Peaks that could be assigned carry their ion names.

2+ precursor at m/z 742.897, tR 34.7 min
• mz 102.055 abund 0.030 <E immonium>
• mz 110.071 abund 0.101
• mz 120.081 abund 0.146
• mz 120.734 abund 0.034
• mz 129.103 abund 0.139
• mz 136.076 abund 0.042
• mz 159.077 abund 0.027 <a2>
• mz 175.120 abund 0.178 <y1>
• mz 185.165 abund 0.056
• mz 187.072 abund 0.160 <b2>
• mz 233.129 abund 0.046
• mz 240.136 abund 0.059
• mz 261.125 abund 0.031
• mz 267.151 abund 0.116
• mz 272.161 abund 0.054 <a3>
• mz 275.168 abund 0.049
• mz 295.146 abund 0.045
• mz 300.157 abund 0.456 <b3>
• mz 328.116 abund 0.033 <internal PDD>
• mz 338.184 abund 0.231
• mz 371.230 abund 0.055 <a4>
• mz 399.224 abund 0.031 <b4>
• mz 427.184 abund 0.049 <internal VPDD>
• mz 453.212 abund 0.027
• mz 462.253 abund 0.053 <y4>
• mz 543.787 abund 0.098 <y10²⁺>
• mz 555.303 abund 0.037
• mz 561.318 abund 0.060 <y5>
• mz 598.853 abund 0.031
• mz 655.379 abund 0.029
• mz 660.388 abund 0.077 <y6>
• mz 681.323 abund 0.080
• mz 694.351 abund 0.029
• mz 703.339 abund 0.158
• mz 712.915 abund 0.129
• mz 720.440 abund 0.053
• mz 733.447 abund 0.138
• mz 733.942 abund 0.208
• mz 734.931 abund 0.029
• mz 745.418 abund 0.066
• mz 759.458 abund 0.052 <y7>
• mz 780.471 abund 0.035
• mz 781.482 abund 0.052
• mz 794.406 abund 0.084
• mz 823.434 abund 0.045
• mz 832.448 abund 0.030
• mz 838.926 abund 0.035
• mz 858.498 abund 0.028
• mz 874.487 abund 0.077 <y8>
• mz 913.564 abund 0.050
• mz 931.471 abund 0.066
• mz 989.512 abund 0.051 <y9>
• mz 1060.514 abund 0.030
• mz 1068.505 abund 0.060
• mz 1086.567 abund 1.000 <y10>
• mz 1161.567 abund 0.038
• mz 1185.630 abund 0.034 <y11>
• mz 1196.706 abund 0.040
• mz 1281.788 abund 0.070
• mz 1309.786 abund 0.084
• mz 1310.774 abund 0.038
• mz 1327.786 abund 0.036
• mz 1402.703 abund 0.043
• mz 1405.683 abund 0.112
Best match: GELVPDDVVVGMVR [0.99]
Mods: none; Elemental formula: C64H109N17O21S; Monoisotopic mass: 1483.7705 Da; Cleavages seen: 10 of 13; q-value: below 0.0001; Protein match: Adenylate kinase (adk, A0A1M6DJV5); Residues: 56-69; Order not fixed by the main ion series: G1-E2, G11-V13
Likely co-fragmented peptide: FFEKTGIPFTEHLIDDYR (3+), giving 295.146 (b2); 338.184 (y2); 453.212 (y3); 681.323 (y5); 794.406 (y6); 823.434 (b7); 931.471 (y7); 1060.514 (y8); 1405.683 (y11)

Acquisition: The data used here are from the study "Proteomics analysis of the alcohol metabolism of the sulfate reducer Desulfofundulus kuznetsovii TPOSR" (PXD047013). Sample organism: Desulfofundulus sp. TPOSR. Sample conditions: strain: TPOSR (DSM 110707); genome: GCF_011393055.1; material: cells; treatment: lactate (20 mM) as electron donor; time: mid-exponential phase. Digestion: trypsin. Spectra from Orbitrap Exploris 480, fragmentation method HCD.